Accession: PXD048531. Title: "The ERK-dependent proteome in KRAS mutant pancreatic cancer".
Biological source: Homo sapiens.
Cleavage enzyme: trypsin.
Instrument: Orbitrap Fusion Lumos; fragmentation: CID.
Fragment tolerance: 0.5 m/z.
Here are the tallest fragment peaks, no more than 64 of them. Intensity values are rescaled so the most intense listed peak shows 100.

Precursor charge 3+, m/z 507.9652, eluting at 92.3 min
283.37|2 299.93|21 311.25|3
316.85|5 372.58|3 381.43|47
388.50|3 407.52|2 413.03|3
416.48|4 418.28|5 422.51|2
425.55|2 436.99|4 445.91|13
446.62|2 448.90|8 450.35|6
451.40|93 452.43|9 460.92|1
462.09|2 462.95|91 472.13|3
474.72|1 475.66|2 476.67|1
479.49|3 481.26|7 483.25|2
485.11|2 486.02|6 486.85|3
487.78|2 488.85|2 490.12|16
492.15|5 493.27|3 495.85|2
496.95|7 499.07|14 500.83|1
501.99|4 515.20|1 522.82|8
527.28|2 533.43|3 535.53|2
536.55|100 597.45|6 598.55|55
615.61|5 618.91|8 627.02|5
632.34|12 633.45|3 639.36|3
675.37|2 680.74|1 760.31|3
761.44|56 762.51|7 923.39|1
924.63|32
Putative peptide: [TMTpro]-DLVEYFK[TMTpro] (prob. 0.98)
PTMs: a TMTpro tag on the N-terminus and a TMTpro tag on K7
Formula: C60[13C]14H114N10[15N]4O19
Explained intensity: 73%
Bonds covered: 5 of 6
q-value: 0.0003
Taxon: Homo sapiens
Order not shown by the fragments: D1-L2
Fragment ions: 536.55: b(6)++, 451.40: y(1), 462.95: b(5)++, 761.44: y(3) or b(4), 598.55: y(2), 381.43: b(4)++, 924.63: b(5), 299.93: y(2)++, 445.91: y(4)++, 632.34: b(3), 452.43: y(1) iso1, 533.43: b(2), 633.45: b(3) iso1